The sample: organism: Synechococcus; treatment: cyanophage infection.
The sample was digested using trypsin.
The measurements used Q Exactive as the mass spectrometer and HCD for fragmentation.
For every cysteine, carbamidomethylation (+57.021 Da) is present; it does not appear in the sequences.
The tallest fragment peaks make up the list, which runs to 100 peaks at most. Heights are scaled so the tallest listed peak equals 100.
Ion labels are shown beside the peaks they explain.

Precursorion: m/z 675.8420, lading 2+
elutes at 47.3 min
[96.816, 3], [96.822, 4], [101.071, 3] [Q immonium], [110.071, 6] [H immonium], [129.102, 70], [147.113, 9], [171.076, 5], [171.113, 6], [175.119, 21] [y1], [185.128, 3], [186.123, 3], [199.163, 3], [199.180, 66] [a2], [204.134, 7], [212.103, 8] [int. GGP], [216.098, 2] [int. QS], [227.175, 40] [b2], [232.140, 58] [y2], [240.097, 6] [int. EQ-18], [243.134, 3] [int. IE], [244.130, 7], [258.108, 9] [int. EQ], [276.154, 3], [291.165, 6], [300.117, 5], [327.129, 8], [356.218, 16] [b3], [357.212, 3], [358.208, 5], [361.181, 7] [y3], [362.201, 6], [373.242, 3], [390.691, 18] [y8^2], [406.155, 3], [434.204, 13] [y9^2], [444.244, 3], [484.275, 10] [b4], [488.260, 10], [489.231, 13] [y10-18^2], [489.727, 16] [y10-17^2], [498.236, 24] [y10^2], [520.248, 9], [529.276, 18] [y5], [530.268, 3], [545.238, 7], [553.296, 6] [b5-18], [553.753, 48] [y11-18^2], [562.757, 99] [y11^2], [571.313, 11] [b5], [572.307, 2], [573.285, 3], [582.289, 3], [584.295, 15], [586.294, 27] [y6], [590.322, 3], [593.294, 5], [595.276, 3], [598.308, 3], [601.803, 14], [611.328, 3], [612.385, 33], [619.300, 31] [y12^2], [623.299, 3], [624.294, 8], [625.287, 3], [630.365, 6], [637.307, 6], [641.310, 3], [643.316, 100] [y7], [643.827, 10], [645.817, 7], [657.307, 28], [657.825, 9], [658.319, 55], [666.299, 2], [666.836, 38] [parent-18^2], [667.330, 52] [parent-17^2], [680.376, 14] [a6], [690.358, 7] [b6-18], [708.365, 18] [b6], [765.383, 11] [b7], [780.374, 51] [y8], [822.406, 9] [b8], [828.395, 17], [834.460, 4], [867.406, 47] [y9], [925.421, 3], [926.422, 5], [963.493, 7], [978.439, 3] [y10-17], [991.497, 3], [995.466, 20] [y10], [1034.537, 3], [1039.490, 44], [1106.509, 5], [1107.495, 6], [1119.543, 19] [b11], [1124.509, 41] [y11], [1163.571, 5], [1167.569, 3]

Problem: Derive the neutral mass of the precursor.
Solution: The m/z less the proton mass (1.00728), all multiplied by 2, is 1349.669 Da.

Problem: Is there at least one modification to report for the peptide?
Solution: Nope.

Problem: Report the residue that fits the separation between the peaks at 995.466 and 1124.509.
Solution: Gap: 129.043 | Match: glutamate (E) | Residue mass: 129.043

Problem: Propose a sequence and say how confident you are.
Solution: {"LIEQSHGGPAEGR": "confident, 99%"}

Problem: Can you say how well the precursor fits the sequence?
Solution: Calc. m/z 675.8417, error +0.5 ppm.

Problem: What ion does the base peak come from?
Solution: m/z 643.316 is assigned as y7, that is, the last 7 residues (GGPAEGR), charge 1+.

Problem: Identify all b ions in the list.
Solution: b2, b3, b4, b5, b6, b7, b8 and b11.